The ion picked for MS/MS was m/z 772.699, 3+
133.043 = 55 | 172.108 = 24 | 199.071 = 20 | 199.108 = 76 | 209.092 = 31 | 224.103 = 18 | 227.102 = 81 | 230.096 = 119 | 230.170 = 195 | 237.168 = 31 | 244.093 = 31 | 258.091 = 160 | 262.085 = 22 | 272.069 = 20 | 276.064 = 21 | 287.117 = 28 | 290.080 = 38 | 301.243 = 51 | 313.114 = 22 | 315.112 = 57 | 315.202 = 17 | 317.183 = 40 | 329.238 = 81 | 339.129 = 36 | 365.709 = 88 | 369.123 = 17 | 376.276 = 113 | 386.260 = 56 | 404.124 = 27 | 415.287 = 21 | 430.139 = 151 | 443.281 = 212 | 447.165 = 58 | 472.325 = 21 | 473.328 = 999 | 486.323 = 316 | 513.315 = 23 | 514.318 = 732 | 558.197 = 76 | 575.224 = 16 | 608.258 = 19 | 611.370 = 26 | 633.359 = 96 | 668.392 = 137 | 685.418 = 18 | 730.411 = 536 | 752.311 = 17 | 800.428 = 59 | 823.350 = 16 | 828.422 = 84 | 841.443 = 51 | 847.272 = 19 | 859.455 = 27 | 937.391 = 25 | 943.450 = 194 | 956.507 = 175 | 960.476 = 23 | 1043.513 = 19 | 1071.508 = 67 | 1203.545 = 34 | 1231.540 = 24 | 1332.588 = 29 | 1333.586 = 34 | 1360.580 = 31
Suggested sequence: (tmt)-VGGAPGC(cam)DQC(cam)EPEPC(cam)PK(tmt)
Match probability: 0.99
Not ruled out: none found
Modifications: a TMT 6/10/11-plex tag on the N-terminus, carbamidomethylation on C7, carbamidomethylation on C10, carbamidomethylation on C15 and a TMT 6/10/11-plex tag on K17
Formula: C90[13C]8H156N24[15N]2O32S3
Calculated mass: 2315.0750 Da
Bonds covered: 16 of 16
From protein: Mucin-2 (Fcgbp, E9Q9C6)
Order not fixed by the main ion series: none
Marked peaks: imm. C(cam) at 133.043, int(EP-CO) at 199.108, int(EP-H2O) at 209.092, int(EP) at 227.102, int(PC(cam)-CO) at 230.096, tag ion at 230.170, y2++ at 237.168, int(DQ) at 244.093, int(PC(cam)) at 258.091, int(C(cam)E-CO) at 262.085, int(C(cam)E-H2O) at 272.069, int(C(cam)D) at 276.064, int(C(cam)E) at 290.080, a1 at 301.243, int(PGC(cam)) at 315.112, y3++ at 317.183, b1 at 329.238, y4++ at 365.709, y1 at 376.276, b2 at 386.260, int(C(cam)DQ) at 404.124, a3 at 415.287, int(PGC(cam)D) at 430.139, b3 at 443.281, y2 at 473.328, a4 at 486.323, b4 at 514.318, int(PGC(cam)DQ) at 558.197, b5 at 611.370, y3 at 633.359, b6 at 668.392, y4 at 730.411, a7 at 800.428, b7 at 828.422, y5-H2O at 841.443, y5 at 859.455, b8 at 943.450, y6 at 956.507, a9 at 1043.513, b9 at 1071.508, a10 at 1203.545, b10 at 1231.540, a11 at 1332.588, a11 M+1 at 1333.586, b11 at 1360.580

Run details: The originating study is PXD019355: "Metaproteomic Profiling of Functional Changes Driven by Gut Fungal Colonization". This one is from Mus musculus. Sample details: material: jejunal tissue. The digest was prepared with trypsin. The peptide ions were fragmented by HCD; the mass spectrometer was Orbitrap Fusion Lumos.